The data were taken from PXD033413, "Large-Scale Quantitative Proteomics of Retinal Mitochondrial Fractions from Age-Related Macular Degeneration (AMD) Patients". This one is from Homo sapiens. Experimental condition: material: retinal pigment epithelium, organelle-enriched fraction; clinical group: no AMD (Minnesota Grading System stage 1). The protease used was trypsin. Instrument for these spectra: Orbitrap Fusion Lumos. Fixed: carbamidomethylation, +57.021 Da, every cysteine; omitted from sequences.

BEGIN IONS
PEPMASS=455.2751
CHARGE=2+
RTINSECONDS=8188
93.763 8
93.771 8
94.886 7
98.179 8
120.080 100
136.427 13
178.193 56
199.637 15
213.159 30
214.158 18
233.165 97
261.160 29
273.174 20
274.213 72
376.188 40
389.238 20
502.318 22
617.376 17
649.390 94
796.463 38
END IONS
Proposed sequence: none found
Neutral mass: 908.536 Da